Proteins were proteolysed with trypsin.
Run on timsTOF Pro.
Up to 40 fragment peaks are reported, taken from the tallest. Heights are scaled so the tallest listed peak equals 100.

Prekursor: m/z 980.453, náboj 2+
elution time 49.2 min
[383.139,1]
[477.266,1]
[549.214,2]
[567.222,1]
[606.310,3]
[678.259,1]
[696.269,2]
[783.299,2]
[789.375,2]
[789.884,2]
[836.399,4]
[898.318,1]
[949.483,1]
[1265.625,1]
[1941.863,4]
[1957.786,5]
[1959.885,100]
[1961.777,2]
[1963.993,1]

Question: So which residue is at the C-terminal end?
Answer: K (lysine).

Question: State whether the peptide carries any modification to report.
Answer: Yes. The peptide carries the following: cyclisation to pyroglutamate on the N-terminus and propionamide on C3.

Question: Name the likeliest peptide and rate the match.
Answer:
1) [Gln->pyro-Glu]-QPC[Propionamide]PSESDIITEEDKSK, 0.99

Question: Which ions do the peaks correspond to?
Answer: b3 383.139, y4 477.266, b5-H2O 549.214, b5 567.222, y5 606.310, b6-H2O 678.259, b6 696.269, b7 783.299, y14^2+ 789.375, y14^2+ 13C 789.884, y7 836.399, b8 898.318, y8 949.483, prec 1959.885

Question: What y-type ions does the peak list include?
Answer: y4, y5, y7, y8 and y14.